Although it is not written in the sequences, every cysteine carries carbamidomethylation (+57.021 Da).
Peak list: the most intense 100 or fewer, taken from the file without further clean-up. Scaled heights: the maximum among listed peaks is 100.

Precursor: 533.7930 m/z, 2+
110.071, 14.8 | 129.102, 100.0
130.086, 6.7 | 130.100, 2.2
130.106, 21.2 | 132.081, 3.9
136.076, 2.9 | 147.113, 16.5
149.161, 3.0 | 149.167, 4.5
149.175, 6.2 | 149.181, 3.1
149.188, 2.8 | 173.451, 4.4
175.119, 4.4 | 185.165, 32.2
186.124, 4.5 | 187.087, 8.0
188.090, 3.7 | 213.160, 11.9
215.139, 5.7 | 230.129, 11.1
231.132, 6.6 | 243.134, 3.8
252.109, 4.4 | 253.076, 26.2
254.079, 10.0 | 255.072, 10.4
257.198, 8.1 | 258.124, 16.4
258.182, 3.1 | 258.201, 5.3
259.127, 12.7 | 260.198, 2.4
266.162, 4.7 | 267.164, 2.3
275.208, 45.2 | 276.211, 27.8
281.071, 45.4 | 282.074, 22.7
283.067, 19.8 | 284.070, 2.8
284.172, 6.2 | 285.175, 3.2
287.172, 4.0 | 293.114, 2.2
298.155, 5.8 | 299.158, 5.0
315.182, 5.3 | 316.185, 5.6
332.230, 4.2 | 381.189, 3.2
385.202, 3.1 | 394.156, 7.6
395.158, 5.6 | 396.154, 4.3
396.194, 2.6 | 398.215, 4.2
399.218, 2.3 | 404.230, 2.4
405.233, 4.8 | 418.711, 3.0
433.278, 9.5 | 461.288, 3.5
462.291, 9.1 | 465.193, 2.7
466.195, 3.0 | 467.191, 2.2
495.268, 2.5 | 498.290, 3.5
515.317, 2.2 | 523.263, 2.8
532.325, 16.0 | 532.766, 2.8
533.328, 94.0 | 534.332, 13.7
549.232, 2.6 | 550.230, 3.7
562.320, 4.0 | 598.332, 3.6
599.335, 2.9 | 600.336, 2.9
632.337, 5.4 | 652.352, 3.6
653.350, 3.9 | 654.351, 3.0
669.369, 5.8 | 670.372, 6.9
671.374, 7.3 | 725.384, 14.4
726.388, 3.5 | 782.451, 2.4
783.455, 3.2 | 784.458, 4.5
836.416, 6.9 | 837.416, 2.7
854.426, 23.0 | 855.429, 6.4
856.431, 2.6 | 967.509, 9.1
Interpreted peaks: y1 +K (147.113); y2 +K (275.208); y3 +G (332.230); y4 +T (433.278); y5 +E (562.320); y6 +Y (725.384); y7 +E (854.426); y8 +L (967.509); b2 +VL (213.160); y1-H2O (129.102); y1-NH3 (130.086); y2-H2O (257.198); y2-NH3 (258.182); y7-H2O (836.416); y7-H2O++ (418.711); a2 (185.165); internal TGK (287.172); Y immonium (136.076); y1-H2O 13C (130.106); y6 13C (726.388); y7-H2O 13C (837.416); y7 13C (855.429); y7 13C2 (856.431)
Possible peptides:
* VLEYETGKK, 99%
Formula: C48H79N11O16
Calculated monoisotopic mass: 1065.5706 Da
Precursor error: +0.8 ppm
Explained intensity: 36%
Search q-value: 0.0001
Protein: Pyruvate, phosphate dikinase (ppdK, D5RDT8)
Precursor neutral mass: 1065.571 Da

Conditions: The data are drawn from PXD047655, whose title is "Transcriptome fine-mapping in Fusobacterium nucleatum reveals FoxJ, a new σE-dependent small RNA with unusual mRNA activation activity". Source organism: Fusobacterium nucleatum subsp. nucleatum ATCC 23726. Recorded for this sample: strain: ATCC 23726; material: cells; genome: NZ_CP028109.1. Digested with trypsin. Note that the data were acquired on Orbitrap Fusion with HCD fragmentation.